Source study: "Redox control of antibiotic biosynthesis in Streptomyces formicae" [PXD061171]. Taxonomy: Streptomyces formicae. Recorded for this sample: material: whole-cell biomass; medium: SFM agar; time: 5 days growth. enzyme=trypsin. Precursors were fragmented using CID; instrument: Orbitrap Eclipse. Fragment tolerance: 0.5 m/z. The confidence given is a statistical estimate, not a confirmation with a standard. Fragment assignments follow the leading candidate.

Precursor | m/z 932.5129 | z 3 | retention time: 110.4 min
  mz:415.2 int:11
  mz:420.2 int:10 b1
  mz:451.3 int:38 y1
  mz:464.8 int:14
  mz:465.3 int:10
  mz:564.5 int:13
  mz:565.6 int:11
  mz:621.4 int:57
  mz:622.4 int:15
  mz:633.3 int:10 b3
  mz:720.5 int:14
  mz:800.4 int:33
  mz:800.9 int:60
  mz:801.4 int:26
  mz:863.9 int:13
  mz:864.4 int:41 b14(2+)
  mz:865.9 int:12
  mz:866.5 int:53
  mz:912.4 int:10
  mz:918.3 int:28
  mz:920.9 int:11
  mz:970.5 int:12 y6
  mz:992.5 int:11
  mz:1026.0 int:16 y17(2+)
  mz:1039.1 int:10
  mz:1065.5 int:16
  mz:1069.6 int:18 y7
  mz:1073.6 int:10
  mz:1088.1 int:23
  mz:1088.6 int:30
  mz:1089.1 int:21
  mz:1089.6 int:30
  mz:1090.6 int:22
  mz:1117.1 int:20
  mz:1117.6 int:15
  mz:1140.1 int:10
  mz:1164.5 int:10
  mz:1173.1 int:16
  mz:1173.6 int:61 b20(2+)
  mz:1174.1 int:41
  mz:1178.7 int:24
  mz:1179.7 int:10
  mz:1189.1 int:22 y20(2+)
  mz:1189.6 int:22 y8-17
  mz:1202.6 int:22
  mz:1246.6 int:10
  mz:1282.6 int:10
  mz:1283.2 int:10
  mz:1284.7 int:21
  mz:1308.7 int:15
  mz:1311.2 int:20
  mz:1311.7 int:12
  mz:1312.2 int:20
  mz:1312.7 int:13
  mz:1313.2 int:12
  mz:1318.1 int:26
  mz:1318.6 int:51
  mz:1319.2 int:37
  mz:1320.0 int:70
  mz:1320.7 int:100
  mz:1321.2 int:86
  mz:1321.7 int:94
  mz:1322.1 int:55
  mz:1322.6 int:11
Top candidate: [TMTpro]-DVNLTVLAASSLTDVFATAEK[TMTpro], carrying a sodium ion in place of a proton (+21.982 Da) at an undetermined site
Confidence in the match: 0.40
Neutral mass: 2794.517 Da